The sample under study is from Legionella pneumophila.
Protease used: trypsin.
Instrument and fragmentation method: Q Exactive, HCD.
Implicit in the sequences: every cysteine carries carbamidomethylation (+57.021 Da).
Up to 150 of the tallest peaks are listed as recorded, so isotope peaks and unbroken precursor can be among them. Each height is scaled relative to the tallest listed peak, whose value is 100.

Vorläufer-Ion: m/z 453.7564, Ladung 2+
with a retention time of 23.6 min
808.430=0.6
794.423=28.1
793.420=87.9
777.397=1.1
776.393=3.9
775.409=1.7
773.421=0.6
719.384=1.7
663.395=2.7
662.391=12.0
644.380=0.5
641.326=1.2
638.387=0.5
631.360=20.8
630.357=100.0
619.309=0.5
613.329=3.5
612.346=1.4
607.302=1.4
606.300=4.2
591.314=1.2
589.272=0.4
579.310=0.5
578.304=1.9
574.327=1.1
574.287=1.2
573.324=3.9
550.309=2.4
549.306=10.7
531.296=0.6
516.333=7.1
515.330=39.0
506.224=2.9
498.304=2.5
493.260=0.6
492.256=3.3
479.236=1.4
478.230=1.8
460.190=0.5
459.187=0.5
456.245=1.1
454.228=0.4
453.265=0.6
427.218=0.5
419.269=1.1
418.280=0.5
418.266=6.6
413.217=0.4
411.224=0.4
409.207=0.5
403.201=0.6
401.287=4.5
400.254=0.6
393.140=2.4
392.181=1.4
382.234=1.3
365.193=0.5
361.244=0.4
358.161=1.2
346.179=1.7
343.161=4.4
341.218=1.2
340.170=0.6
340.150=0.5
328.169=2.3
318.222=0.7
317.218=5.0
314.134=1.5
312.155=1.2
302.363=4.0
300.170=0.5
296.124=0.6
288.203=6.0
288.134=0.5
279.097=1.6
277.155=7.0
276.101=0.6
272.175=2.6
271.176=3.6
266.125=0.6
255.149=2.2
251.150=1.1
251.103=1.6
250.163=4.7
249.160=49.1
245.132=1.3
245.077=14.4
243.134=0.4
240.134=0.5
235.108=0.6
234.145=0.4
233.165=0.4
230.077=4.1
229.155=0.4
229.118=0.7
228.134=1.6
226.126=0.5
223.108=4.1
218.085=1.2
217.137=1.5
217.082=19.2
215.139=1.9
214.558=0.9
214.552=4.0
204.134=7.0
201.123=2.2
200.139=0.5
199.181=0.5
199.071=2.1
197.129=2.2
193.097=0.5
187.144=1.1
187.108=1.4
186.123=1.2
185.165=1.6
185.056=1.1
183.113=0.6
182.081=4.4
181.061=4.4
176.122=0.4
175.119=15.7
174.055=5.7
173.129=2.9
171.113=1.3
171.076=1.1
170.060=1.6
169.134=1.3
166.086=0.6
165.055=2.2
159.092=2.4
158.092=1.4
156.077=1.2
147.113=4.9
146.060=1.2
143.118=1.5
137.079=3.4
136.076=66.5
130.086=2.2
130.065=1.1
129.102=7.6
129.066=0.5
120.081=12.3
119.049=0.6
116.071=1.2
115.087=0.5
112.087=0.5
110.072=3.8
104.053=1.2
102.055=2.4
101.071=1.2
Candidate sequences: {"IYDNLIR": "99%"}
Mods: none
Calculated mass: 905.4971 Da
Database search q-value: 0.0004
Labelled peaks:
| m/z | ion |
|---|---|
| 112.087 | immonium R-NH3 |
| 136.076 | immonium Y |
| 137.079 | immonium Y iso1 |
| 158.092 | y1-NH3 |
| 175.119 | y1 |
| 176.122 | y1 iso1 |
| 200.139 | internal NL-CO |
| 228.134 | internal NL |
| 230.077 | internal DN |
| 249.160 | a2 |
| 250.163 | a2 iso1 |
| 251.103 | internal YD-CO |
| 271.176 | y2-NH3 |
| 277.155 | b2 |
| 279.097 | internal YD |
| 288.203 | y2 |
| 341.218 | internal NLI |
| 343.161 | internal DNL |
| 392.181 | b3 |
| 393.140 | internal YDN |
| 401.287 | y3 |
| 456.245 | internal DNLI |
| 478.230 | a4 |
| 498.304 | y4-NH3 |
| 506.224 | b4 |
| 515.330 | y4 |
| 516.333 | y4 iso1 |
| 591.314 | a5 |
| 612.346 | y5-H2O |
| 613.329 | y5-NH3 |
| 619.309 | b5 |
| 630.357 | y5 |
| 631.360 | y5 iso1 |
| 775.409 | y6-H2O |
| 776.393 | y6-NH3 |
| 777.397 | y6-NH3 iso1 |
| 793.420 | y6 |
| 794.423 | y6 iso1 |